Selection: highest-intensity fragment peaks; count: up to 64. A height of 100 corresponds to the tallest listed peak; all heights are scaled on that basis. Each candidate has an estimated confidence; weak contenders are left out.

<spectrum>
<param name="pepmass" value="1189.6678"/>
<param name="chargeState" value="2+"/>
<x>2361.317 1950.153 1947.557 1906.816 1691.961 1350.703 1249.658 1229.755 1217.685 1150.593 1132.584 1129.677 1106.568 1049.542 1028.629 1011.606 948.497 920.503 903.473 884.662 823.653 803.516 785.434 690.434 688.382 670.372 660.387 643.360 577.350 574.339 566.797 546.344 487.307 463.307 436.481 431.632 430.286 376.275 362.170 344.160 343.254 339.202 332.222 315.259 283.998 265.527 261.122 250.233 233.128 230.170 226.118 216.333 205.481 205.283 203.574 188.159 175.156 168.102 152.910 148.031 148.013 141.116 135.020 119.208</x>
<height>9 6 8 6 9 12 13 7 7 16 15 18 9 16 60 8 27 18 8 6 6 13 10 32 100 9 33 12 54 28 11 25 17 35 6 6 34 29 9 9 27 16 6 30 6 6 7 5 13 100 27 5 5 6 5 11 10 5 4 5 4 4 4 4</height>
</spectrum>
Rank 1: (tmt)-LSGSNPYTTVTPQIINSK(tmt) - 0.99
Modifications: a TMT 6/10/11-plex tag on the N-terminus and a TMT 6/10/11-plex tag on K18 | Mass error: -2.0 ppm | Share of listed intensity explained: 80% | Bonds covered: 16 of 17 | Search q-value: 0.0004 | Protein: Alpha-actinin-4 (Actn4, P57780) | Residues: 606-623 | Species: Mus musculus | Precursor neutral mass: 2377.321 Da
Explained peaks:
* 226.118 = internal PQ
* 230.170 = whole tag
* 233.128 = internal PY-28
* 261.122 = internal PY
* 315.259 = a1
* 339.202 = internal PQI
* 343.254 = b1
* 344.160 = internal PYT-18
* 362.170 = internal PYT
* 376.275 = y1
* 430.286 = b2
* 463.307 = y2
* 487.307 = b3
* 546.344 = a4
* 574.339 = b4
* 577.350 = y3
* 660.387 = a5
* 670.372 = b5-18
* 688.382 = b5
* 690.434 = y4
* 785.434 = b6
* 803.516 = y5
* 920.503 = a7
* 948.497 = b7
* 1011.606 = y7-17
* 1028.629 = y7
* 1049.542 = b8
* 1129.677 = y8
* 1132.584 = b9-18
* 1150.593 = b9
* 1249.658 = b10
* 1350.703 = b11

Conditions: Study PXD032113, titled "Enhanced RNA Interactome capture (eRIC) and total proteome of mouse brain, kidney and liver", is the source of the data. The origin of the sample is Mus musculus. Sample conditions: strain: C57BL/6J; genotype: wild type. Cleaved with trypsin. Mass spectrometer used: Orbitrap Fusion Lumos.